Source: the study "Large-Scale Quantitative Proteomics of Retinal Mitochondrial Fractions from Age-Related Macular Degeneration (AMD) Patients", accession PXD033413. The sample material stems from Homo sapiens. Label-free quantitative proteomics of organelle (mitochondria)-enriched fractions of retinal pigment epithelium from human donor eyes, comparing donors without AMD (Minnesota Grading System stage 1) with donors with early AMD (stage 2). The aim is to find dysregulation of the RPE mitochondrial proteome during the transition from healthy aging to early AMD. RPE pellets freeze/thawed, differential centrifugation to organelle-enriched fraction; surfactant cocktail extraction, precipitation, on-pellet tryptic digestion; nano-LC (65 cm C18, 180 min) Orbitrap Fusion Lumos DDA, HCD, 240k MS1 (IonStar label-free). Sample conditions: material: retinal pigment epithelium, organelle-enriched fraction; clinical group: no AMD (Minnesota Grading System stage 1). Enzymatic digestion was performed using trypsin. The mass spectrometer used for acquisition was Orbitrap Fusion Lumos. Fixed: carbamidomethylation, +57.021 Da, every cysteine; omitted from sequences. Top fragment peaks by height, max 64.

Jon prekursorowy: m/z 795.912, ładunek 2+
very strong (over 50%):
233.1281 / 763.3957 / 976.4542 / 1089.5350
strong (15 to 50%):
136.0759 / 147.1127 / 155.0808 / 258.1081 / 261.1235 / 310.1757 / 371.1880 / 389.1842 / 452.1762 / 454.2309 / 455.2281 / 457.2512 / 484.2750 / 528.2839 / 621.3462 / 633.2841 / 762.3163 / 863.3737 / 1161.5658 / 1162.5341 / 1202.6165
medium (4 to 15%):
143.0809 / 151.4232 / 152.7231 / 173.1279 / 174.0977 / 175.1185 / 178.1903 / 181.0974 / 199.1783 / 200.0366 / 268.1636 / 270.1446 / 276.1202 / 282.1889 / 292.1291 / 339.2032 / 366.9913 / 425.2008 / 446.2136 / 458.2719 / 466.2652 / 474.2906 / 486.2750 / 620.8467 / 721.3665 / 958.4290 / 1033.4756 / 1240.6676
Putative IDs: {"TSSLLILTENENEK": "99%"}
Share of listed intensity explained: 32%; Bond coverage: 8 of 13; Taxon: Homo sapiens
Peak labels:
- 147.1127: y1
- 258.1081: b3-H2O
- 276.1202: b3
- 371.1880: b4-H2O
- 484.2750: b5-H2O
- 633.2841: y5
- 762.3163: y6
- 863.3737: y7
- 958.4290: y8-H2O
- 976.4542: y8
- 1089.5350: y9
- 1202.6165: y10